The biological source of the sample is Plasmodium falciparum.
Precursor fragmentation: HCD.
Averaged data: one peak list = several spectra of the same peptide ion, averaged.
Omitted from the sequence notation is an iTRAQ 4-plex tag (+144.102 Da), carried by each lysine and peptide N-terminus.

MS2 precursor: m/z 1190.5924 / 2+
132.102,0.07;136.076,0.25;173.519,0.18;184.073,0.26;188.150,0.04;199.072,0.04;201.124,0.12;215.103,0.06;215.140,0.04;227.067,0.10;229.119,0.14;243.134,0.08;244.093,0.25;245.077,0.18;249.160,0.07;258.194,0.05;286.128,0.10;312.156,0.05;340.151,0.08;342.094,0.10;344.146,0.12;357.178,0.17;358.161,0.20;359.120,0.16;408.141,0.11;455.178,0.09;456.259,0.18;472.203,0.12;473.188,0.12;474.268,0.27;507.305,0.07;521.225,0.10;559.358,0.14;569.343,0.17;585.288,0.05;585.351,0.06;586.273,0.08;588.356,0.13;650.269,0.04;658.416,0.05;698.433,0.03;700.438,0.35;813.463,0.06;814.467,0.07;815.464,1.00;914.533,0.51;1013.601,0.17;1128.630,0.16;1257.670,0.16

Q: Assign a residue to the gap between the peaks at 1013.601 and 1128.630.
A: Taking the difference yields 115.029, in agreement with aspartate (D), residue mass 115.027.

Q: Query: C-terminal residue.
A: That is leucine or isoleucine (L/I).

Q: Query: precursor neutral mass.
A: The calculation (m/z − 1.00728) × 2 returns 2379.170 Da.

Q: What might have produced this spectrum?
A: LDTLIDVVDEYLEDLDQDL, 0.99

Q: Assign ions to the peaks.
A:
* 815.46 = b6
* 914.53 = b7
* 700.44 = b5
* 474.27 = b3
* 136.08 = imm. Y
* 244.09 = internal DQ
* 358.16 = y3-17
* 456.26 = b3-18
* 245.08 = internal DE
* 1013.60 = b8
* 569.34 = b4-18
* 357.18 = y3-18
* 1257.67 = b10
* 359.12 = internal DQD
* 1128.63 = b9
* 229.12 = y2-18
* 473.19 = y4-17
* 344.15 = internal VDE
* 472.20 = y4-18
* 408.14 = internal DEY
* 521.23 = internal DEYL
* 227.07 = internal DE-18
* 243.13 = internal LE
* 586.27 = y5-17
* 132.10 = y1
* 215.10 = internal DV
* 585.29 = y5-18
* 258.19 = b1
* 215.14 = internal TL

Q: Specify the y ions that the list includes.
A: y1.

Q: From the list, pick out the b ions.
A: b1, b3, b5, b6, b7, b8, b9 and b10.

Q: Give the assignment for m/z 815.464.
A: Ion b6 is the peak at m/z 815.464: the first 6 residues (LDTLID), charge 1+.